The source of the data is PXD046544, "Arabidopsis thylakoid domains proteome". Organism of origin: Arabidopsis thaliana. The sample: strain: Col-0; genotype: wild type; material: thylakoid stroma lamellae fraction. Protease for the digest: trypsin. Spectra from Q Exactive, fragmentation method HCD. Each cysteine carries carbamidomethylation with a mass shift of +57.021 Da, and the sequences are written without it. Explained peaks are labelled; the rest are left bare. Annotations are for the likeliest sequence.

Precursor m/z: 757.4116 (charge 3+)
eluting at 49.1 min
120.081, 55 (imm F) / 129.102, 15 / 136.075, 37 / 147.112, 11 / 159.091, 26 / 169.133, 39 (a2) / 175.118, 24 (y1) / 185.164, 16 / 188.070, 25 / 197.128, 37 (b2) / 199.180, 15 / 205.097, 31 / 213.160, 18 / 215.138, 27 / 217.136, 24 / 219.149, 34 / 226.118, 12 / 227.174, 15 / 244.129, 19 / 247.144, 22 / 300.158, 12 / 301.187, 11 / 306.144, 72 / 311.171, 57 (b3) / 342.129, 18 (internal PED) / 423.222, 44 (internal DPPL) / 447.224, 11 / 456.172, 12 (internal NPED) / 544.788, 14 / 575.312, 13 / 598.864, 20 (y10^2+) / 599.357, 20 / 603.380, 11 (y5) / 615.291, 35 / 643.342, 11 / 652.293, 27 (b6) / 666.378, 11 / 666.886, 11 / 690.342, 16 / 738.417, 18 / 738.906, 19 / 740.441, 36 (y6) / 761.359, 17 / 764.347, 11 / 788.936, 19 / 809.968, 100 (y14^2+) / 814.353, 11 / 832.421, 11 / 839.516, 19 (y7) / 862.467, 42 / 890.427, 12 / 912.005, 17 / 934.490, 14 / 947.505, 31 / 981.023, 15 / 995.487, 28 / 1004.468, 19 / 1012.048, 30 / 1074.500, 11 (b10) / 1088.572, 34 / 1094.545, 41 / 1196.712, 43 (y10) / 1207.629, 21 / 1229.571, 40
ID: PVNPEDPPLDPFLVHTLTIR
Probability correct: 90%
Modifications: none
Error: +1.0 ppm
Matched intensity: 35%
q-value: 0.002